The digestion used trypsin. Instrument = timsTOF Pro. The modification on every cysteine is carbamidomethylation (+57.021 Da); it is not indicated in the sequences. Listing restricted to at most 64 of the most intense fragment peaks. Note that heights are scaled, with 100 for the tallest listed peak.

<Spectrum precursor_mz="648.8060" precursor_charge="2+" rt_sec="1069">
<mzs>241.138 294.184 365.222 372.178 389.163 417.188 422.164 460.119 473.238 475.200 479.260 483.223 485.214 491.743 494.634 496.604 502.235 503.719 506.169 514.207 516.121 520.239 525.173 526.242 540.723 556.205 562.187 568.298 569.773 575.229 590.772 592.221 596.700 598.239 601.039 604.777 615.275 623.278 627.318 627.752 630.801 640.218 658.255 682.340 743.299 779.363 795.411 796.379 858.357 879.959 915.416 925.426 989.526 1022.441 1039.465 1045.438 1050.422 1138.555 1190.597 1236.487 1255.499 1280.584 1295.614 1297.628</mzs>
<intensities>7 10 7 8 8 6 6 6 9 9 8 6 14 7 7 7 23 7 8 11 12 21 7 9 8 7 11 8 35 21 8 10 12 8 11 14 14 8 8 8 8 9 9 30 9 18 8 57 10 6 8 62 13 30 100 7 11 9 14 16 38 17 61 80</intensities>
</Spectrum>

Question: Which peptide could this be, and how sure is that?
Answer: ASVNENSTQ[Deamidated]AFK (prob. 95%)

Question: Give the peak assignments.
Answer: 1039.465 [y9], 925.426 [y8], 796.379 [y7], 569.773 [y10(2+)], 682.340 [y6], 1022.441 [y9-17], 520.239 [y9(2+)], 779.363 [y7-17], 604.777 [y11-17(2+)], 615.275 [b6], 294.184 [y2], 1138.555 [y10], 598.239 [b6-17], 365.222 [y3], 483.223 [b5-18]

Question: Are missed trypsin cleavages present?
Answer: No missed cleavages.